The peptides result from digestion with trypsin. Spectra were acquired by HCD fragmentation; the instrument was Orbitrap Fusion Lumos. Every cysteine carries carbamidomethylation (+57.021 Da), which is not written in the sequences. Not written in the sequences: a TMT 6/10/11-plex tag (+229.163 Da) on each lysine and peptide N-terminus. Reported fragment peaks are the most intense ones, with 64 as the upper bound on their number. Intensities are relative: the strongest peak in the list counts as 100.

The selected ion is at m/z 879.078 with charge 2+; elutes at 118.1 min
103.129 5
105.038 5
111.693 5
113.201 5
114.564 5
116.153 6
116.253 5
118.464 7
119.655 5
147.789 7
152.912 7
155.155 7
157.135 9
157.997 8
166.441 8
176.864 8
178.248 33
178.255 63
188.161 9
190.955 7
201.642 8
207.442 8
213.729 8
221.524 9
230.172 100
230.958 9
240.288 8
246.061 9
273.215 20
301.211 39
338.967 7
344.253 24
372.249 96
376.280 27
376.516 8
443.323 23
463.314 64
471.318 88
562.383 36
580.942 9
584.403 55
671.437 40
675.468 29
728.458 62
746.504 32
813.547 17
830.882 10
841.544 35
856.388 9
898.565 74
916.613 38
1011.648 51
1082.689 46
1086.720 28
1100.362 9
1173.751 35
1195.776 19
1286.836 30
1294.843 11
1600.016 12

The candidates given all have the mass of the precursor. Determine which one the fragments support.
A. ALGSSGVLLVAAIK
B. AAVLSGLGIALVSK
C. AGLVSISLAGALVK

Select B (AAVLSGLGIALVSK).

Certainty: 99%
Identified fragments: y1 (376.280) | y2 (463.314) | y3 (562.383) | y4 (675.468) | y5 (746.504) | y7 (916.613) | y9 (1086.720) | y10 (1173.751) | y11 (1286.836) | b1 (301.211) | b2 (372.249) | b3 (471.318) | b4 (584.403) | b5 (671.437) | b6 (728.458) | b7 (841.544) | b8 (898.565) | b9 (1011.648) | b10 (1082.689) | b11 (1195.776) | b12 (1294.843) | a1 (273.215) | a2 (344.253) | a3 (443.323) | a7 (813.547) | whole tag (230.172)